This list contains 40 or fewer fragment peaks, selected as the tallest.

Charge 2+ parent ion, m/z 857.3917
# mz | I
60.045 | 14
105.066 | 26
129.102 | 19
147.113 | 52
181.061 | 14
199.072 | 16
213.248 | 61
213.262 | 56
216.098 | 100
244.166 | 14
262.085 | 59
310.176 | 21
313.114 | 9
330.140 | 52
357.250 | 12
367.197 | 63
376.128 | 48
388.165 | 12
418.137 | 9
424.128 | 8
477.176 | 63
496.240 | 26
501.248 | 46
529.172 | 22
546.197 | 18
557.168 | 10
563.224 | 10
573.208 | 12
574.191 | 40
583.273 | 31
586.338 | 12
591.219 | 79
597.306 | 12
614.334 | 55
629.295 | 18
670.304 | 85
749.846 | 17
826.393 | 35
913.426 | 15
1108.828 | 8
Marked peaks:
147.11 → y1 +K
310.18 → y2 +Y
367.20 → y3 +G
496.24 → y4 +E
583.27 → y5 +S
670.30 → y6 +S
826.39 → y8 +GV
913.43 → y9 +S
749.85 → y14²⁺
216.10 → b2 +SQ
330.14 → b3 +N
477.18 → b4 +M[Oxidation]
591.22 → b5 +N
129.10 → y1-H2O
199.07 → b2-NH3
313.11 → b3-NH3
573.21 → b5-H2O
574.19 → b5-NH3
60.05 → a1
563.22 → a5
262.09 → internal NM[Oxidation]
376.13 → internal NM[Oxidation]N
Possible identities:
#1 SQNM[Oxidation]NPISGVSSEGYK 0.99
Modified residues: oxidation on M4 | Error: +0.7 ppm | Bonds covered: 12 of 15 | Measured neutral mass: 1712.769 Da

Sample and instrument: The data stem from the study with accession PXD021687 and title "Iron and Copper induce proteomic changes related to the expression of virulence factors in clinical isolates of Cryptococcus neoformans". Sample from Cryptococcus neoformans VNI. The sample: strain: clinical isolate 2807 (VNI); material: cytoplasmic protein extract of yeast cells; medium: minimal medium. Enzyme used for proteolysis: trypsin. Instrument = Q Exactive HF.